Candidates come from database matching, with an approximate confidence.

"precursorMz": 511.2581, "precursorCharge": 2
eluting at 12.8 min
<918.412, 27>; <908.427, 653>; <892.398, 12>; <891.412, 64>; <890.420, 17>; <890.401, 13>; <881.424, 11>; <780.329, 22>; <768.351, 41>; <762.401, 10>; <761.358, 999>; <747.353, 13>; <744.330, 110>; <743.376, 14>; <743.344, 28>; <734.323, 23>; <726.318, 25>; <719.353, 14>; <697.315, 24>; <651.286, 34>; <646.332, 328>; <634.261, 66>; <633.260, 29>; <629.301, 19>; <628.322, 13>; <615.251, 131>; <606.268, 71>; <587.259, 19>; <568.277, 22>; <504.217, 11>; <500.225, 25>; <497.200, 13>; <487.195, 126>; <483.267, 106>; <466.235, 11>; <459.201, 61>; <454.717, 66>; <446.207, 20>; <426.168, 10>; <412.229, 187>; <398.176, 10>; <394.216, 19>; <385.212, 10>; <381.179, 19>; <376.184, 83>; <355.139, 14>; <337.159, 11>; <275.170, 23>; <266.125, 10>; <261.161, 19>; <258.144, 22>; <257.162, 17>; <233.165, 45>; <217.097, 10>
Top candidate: LFDYAHQK - 99%
Modified residues: none; Calculated mass: 1020.5029 Da; Share of listed intensity explained: 80%; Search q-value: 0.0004; Residues the ladder does not order: Q7-K8
Marked peaks:
233.165 a2
257.162 y2-H2O
258.144 y2-NH3
261.161 b2
266.125 int HQ
275.170 y2
337.159 int AHQ
376.184 b3
381.179 y6++
412.229 y3
426.168 int FDY
446.207 y7-NH3++
454.717 y7++
466.235 y4-NH3
483.267 y4
487.195 int DYAH
497.200 int FDYA
500.225 int YAHQ
629.301 y5-NH3
646.332 y5
719.353 a6
743.344 y6-H2O
744.330 y6-NH3
747.353 b6
761.358 y6
890.420 y7-H2O
891.412 y7-NH3
908.427 y7

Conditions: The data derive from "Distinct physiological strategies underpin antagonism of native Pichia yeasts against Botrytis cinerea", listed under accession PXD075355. Species listed for the study: Pichia kudriavzevii and Pichia kluyveri. The sample: material: cells from culture; treatment: mono-culture. The proteins were cleaved with trypsin. Instrument = timsTOF Pro.